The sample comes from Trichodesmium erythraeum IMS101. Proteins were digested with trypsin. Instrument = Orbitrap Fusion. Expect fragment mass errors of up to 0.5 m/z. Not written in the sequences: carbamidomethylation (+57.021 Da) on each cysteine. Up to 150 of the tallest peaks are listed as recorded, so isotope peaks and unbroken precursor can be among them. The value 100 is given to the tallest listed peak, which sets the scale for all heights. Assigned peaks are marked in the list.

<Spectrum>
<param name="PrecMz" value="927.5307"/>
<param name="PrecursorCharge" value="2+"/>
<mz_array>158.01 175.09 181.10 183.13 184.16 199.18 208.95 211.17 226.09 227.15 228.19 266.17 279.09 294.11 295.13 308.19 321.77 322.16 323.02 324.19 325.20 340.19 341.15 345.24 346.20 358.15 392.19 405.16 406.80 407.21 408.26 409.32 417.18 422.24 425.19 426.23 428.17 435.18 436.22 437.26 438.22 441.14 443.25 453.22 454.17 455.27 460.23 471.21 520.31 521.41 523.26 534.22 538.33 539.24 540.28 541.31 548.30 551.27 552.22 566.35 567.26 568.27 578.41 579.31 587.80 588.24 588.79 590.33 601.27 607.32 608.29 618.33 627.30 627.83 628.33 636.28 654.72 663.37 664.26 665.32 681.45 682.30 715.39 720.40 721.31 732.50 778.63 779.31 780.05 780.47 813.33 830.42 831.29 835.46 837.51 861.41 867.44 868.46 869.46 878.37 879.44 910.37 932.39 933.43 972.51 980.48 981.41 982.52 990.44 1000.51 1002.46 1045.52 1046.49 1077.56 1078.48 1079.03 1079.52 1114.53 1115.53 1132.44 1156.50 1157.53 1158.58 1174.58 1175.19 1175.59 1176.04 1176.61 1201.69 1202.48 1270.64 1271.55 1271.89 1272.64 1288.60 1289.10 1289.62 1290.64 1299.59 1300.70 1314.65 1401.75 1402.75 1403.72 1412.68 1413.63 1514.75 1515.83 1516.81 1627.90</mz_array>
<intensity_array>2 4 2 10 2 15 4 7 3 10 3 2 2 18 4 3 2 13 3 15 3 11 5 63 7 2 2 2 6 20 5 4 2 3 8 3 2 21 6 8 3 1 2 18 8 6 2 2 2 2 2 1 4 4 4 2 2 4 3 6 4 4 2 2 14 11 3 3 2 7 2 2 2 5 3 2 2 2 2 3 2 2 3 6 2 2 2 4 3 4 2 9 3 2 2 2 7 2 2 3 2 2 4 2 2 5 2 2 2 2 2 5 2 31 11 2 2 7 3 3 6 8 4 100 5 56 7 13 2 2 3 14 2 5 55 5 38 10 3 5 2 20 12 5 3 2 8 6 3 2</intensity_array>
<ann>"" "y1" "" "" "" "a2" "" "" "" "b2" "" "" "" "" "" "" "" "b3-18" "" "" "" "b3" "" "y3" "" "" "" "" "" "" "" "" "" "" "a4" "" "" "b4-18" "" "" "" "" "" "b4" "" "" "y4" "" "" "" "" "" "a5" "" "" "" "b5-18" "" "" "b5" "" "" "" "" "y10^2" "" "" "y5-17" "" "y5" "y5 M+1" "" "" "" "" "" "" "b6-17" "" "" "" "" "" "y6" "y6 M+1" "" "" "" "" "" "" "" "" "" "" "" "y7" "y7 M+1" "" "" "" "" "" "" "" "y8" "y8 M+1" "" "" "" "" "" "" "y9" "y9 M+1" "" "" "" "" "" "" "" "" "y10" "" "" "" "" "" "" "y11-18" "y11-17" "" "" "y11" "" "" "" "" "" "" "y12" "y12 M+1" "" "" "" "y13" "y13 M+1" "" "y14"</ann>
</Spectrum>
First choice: EPILINPPLFIFDGLR (confidence 99%)
Theoretical neutral mass: 1853.0451 Da | Precursor error: +0.9 ppm | Share of listed intensity explained: 48% | Cleavages seen: 13 of 15 | Observed mass: 1853.047 Da | Residues whose order the peaks leave open: E1-P2, G14-L15